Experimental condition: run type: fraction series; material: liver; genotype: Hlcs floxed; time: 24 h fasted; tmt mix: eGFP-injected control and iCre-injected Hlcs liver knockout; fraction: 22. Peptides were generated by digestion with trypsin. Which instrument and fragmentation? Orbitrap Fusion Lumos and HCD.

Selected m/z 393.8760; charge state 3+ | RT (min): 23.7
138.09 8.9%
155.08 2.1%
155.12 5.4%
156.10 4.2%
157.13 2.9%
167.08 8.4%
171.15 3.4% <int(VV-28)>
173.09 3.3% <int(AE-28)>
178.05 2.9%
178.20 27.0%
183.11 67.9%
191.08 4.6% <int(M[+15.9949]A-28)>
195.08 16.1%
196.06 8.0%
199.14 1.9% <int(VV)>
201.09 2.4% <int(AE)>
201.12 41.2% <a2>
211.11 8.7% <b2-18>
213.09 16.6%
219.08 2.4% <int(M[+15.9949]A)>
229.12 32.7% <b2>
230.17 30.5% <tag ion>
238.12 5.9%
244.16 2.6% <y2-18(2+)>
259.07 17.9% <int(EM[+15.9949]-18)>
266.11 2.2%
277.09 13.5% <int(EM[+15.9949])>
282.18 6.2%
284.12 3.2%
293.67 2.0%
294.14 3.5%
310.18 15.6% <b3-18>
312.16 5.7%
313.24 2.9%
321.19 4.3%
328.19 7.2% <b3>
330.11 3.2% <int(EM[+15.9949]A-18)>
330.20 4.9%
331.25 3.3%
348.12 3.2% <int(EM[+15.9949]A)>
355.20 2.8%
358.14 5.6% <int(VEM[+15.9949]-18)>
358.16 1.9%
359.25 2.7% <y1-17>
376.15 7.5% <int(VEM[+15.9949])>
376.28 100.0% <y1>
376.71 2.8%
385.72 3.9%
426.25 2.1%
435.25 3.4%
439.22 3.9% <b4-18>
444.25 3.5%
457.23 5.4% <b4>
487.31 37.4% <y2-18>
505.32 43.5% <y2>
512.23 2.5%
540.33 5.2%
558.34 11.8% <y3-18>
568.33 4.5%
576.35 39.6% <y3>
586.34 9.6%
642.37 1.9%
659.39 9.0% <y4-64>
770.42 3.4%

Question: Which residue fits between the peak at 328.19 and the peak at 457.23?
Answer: The residue matching the gap of 129.04 is glutamate (E), residue mass 129.04.

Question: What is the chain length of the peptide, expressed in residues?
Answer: The peptide has 8 residues.

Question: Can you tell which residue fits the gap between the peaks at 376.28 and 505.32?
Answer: That is a gap of 129.04, so it matches glutamate (E) (residue mass 129.04).

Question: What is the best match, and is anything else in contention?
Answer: EVVEM[+15.9949]AEK[+229.1629] (firm)

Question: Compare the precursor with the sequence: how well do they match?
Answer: Expected m/z 393.8758; deviation +0.5 ppm.

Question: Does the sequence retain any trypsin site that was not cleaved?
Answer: None were missed.

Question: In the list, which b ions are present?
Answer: b2, b3 and b4.